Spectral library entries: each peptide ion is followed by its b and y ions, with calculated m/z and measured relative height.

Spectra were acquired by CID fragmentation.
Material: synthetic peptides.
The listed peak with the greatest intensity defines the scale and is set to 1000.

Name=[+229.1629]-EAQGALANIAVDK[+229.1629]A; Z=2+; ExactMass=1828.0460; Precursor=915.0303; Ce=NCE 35
mz, rel. int., assignment
359.213, 250, b1
430.250, 250, b2
447.313, 900, y2
515.808, 50, y8²⁺
558.308, 150, b3
562.340, 300, y3
572.350, 150, y9²⁺
615.330, 150, b4
661.408, 400, y4
686.367, 450, b5
732.445, 350, y5
799.451, 650, b6
845.529, 150, y6
870.488, 1000, b7
959.572, 400, y7
984.531, 400, b8
1030.609, 300, y8
1097.615, 550, b9
1143.693, 250, y9
1168.652, 250, b10
1214.731, 50, y10
1267.721, 250, b11
1271.752, 250, y11
1382.748, 600, b12
1399.811, 50, y12
1470.848, 100, y13

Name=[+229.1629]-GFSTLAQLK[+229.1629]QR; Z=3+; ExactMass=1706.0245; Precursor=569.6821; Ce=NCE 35
mz, rel. int., assignment
175.119, 90, y1
287.192, 70, b1
303.178, 50, y2
330.721, 30, y3²⁺
387.263, 80, y4²⁺
434.260, 100, b2
451.293, 80, y5²⁺
486.811, 150, y6²⁺
521.292, 90, b3
543.353, 70, y7²⁺
593.877, 50, y8²⁺
622.340, 420, b4
637.393, 140, y9²⁺
660.435, 130, y3
702.934, 670, b9²⁺
710.927, 110, y10²⁺
735.424, 370, b5
766.964, 1000, b10²⁺
773.519, 90, y4
806.461, 250, b6
901.578, 80, y5
934.520, 170, b7
972.615, 90, y6
1047.604, 40, b8
1085.699, 30, y7
1186.747, 10, y8

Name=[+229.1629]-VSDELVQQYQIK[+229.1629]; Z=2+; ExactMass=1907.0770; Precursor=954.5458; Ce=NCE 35
mz, rel. int., assignment
329.239, 150, b1
376.276, 460, y1
416.271, 90, b2
489.360, 260, y2
531.298, 1000, b3
617.418, 270, y3
660.340, 570, b4
773.424, 750, b5
780.482, 480, y4
790.430, 20, y11²⁺
872.493, 800, b6
908.540, 350, y5
1000.551, 390, b7
1036.599, 650, y6
1128.610, 390, b8
1135.667, 400, y7
1248.751, 290, y8
1291.673, 210, b9
1377.794, 630, y9
1419.732, 280, b10
1492.821, 70, y10
1532.816, 260, b11
1579.853, 260, y11

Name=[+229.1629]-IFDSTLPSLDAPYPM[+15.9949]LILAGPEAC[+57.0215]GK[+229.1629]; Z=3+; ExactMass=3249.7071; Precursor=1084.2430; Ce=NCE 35
mz, rel. int., assignment
343.254, 20, b1
376.276, 100, y1
433.297, 40, y2
445.734, 40, y6²⁺
474.245, 50, y7²⁺
490.323, 20, b2
509.763, 10, y8²⁺
566.305, 30, y9²⁺
593.328, 70, y3
605.350, 30, b3
622.847, 10, y10²⁺
664.365, 50, y4
679.389, 10, y11²⁺
692.382, 20, b4
752.907, 20, y12²⁺
793.429, 60, b5
801.433, 260, y13²⁺
882.965, 50, y14²⁺
890.460, 510, y6
906.513, 470, b6
931.491, 270, y15²⁺
947.482, 1000, y7
967.010, 90, y16²⁺
1003.566, 70, b7
1018.519, 300, y8
1024.523, 80, y17²⁺
1090.598, 40, b8
1124.581, 40, y19²⁺
1131.603, 170, y9
1173.108, 150, y20²⁺
1203.682, 110, b9
1244.687, 50, y10
1280.174, 20, y22²⁺
1318.709, 120, b10
1323.690, 20, y23²⁺
1357.771, 20, y11
1381.203, 30, y24²⁺
1389.746, 310, b11
1454.737, 20, y25²⁺
1486.799, 10, b12
1504.807, 10, y12
1601.859, 30, y13
1649.862, 240, b13

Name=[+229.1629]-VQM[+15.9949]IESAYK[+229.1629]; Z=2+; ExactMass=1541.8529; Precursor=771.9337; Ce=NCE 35
mz, rel. int., assignment
329.239, 318, b1
376.276, 318, y1
457.297, 386, b2
539.339, 432, y2
604.333, 159, b3
610.376, 227, y3
697.408, 1000, y4
717.417, 205, b4
826.451, 545, y5
846.459, 295, b5
933.491, 91, b6
939.535, 295, y6
1004.528, 205, b7
1086.570, 159, y7
1167.592, 227, b8
1214.629, 227, y8

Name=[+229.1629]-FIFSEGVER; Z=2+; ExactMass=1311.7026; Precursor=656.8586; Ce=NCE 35
mz, rel. int., assignment
230.629, 390, y4²⁺
304.162, 20, y2
377.239, 570, b1
403.230, 10, y3
460.251, 1000, y4
490.323, 460, b2
589.294, 70, y5
637.391, 350, b3
676.326, 220, y6
724.423, 230, b4
823.394, 780, y7
853.466, 870, b5
910.487, 580, b6
936.479, 930, y8
1009.556, 560, b7
1138.598, 730, b8

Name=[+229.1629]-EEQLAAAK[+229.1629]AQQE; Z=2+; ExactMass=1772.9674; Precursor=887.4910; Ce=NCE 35
mz, rel. int., assignment
359.213, 190, b1
487.777, 20, y7²⁺
488.255, 330, b2
616.314, 530, b3
643.867, 10, y10²⁺
650.387, 380, b8²⁺
685.906, 230, b9²⁺
729.398, 530, b4
749.935, 410, b10²⁺
800.435, 890, b5
813.964, 1000, b11²⁺
832.473, 270, y5
871.472, 230, b6
903.510, 340, y6
942.509, 300, b7
974.547, 460, y7
1045.584, 520, y8
1158.668, 230, y9
1286.727, 170, y10
1299.767, 80, b8
1370.804, 70, b9
1415.769, 120, y11
1498.863, 20, b10

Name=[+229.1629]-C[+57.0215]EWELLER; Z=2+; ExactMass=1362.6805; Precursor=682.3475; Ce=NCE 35
mz, rel. int., assignment
304.162, 30, y2
390.201, 180, b1
417.246, 50, y3
519.243, 440, b2
530.330, 600, y4
659.372, 120, y5
705.323, 210, b3
834.365, 1000, b4
845.452, 470, y6
947.449, 690, b5
974.494, 200, y7
1060.533, 340, b6
1189.576, 450, b7

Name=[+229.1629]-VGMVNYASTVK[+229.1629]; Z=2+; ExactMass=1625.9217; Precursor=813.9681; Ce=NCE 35
mz, rel. int., assignment
329.239, 340, b1
376.276, 820, y1
386.260, 370, b2
475.344, 330, y2
517.301, 820, b3
576.392, 340, y3
616.369, 700, b4
649.852, 10, y10²⁺
663.424, 790, y4
730.412, 710, b5
734.461, 820, y5
893.475, 610, b6
897.524, 500, y6
964.512, 600, b7
1011.567, 950, y7
1051.544, 260, b8
1110.636, 560, y8
1152.592, 280, b9
1241.676, 150, y9
1251.661, 360, b10
1298.698, 1000, y10

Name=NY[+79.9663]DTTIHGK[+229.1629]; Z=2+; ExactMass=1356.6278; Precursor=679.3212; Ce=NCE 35
mz, rel. int., assignment
342.224, 30, y4²⁺
358.080, 60, b2
376.276, 110, y1
392.748, 10, y5²⁺
433.297, 560, y2
443.271, 100, y6²⁺
463.176, 20, b7²⁺
473.107, 120, b3
491.687, 40, b8²⁺
500.785, 110, y7²⁺
570.356, 1000, y3
574.154, 60, b4
622.300, 220, y8²⁺
683.440, 30, y4
784.488, 120, y5
788.286, 70, b6
885.536, 90, y6
925.345, 200, b7
982.367, 50, b8
1000.562, 40, y7

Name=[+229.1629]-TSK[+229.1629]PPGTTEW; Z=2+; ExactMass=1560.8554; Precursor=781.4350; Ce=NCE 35
mz, rel. int., assignment
331.218, 40, b1
418.250, 30, b2
435.187, 20, y3
513.821, 80, b6²⁺
564.345, 150, b7²⁺
593.257, 60, y5
614.869, 190, b8²⁺
679.390, 1000, b9²⁺
690.309, 90, y6
775.508, 80, b3
787.362, 220, y7
872.561, 20, b4
1026.635, 10, b6
1127.682, 30, b7
1144.620, 30, y8
1228.730, 10, b8
1231.652, 50, y9

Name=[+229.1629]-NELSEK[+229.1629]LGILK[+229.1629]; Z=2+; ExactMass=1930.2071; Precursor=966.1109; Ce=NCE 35
mz, rel. int., assignment
344.213, 140, b1
376.276, 740, y1
386.778, 10, y5²⁺
473.256, 500, b2
489.360, 650, y2
565.407, 480, y6²⁺
580.340, 70, b6²⁺
586.340, 350, b3
602.444, 120, y3
629.929, 130, y7²⁺
636.882, 120, b7²⁺
659.465, 900, y4
665.393, 330, b8²⁺
673.372, 480, b4
721.935, 530, b9²⁺
729.987, 550, y9²⁺
772.549, 860, y5
778.477, 600, b10²⁺
794.508, 580, y10²⁺
802.414, 600, b5
1129.807, 620, y6
1159.672, 770, b6
1258.850, 210, y7
1272.756, 890, b7
1329.778, 420, b8
1345.882, 550, y8
1442.862, 1000, b9
1458.966, 360, y9
1555.946, 940, b10
1588.009, 120, y10

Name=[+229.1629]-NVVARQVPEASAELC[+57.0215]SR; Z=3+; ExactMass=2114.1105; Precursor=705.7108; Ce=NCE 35
mz, rel. int., assignment
211.594, 20, y3²⁺
262.151, 20, y2
268.136, 30, y4²⁺
344.213, 110, b1
385.248, 260, b5²⁺
422.182, 30, y3
443.282, 140, b2
447.211, 10, y8²⁺
449.277, 200, b6²⁺
498.811, 280, b7²⁺
535.266, 350, y4
542.350, 200, b3
547.338, 30, b8²⁺
560.259, 90, y10²⁺
609.793, 10, y11²⁺
611.859, 630, b9²⁺
613.387, 160, b4
647.377, 170, b10²⁺
664.308, 130, y5
673.822, 180, y12²⁺
690.893, 360, b11²⁺
726.412, 160, b12²⁺
735.345, 90, y6
751.873, 30, y13²⁺
769.488, 50, b5
787.391, 90, y14²⁺
790.933, 1000, b13²⁺
822.377, 160, y7
836.925, 200, y15²⁺
847.475, 300, b14²⁺
886.460, 250, y16²⁺
893.415, 340, y8
897.547, 20, b6
927.491, 90, b15²⁺
971.007, 110, b16²⁺
996.615, 100, b7
1022.457, 40, y9
1119.510, 520, y10
1218.578, 60, y11
1346.637, 60, y12